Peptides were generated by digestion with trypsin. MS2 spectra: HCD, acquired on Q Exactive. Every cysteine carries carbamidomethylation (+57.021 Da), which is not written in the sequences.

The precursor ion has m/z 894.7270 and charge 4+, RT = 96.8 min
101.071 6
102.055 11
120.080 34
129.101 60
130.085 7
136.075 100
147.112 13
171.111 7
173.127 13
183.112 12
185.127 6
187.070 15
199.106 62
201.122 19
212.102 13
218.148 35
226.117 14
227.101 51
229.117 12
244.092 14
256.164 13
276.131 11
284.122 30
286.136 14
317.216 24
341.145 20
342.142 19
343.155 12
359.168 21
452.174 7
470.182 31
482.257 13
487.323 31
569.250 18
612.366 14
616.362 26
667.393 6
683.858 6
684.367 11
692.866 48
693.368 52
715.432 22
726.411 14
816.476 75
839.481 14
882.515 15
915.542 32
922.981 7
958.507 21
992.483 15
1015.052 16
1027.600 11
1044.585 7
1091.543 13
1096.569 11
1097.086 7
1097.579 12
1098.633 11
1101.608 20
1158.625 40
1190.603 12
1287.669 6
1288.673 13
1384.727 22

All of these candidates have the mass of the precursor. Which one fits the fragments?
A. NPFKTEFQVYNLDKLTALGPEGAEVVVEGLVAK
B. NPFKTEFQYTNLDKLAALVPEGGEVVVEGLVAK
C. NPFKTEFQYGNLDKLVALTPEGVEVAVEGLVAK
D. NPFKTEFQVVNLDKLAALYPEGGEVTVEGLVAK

Choice D, NPFKTEFQVVNLDKLAALYPEGGEVTVEGLVAK. Matched b and y ions per candidate: 10 for A, 10 for B, 9 for C and 22 for D.

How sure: very high, 99%
Annotated peaks: y1 +K 147.11; y2 +A 218.15; y3 +V 317.22; y5 +GL 487.32; y6 +E 616.36; y7 +V 715.43; y8 +T 816.48; y9 +V 915.54; y10 +E 1044.59; y11 +G 1101.61; y12 +G 1158.63; y13 +E 1287.67; y14 +P 1384.73; y14^2 692.87; b2 +NP 212.10; b3 +F 359.17; b8 992.48; b9 +V 1091.54; b10 +V 1190.60; b16^2 922.98; b17^2 +A 958.51; b18^2 +L 1015.05; y1-H2O 129.10; y1-NH3 130.09; y2-NH3 201.12; y14-H2O^2 683.86; b3-NH3 342.14; internal-GL 171.11; internal-LA 185.13; internal-EG 187.07; internal-PE-CO 199.11; internal-PE 227.10; internal-LD 229.12; internal-EGG 244.09; internal-LAA 256.16; internal-FQ 276.13; internal-PEG 284.12; internal-GEV 286.14; internal-PEGG 341.15; internal-PEGGE 470.18; internal-PEGGEV 569.25; immonium Q 101.07; immonium E 102.06; immonium F 120.08; immonium Y 136.08; y14^2 isotope 693.37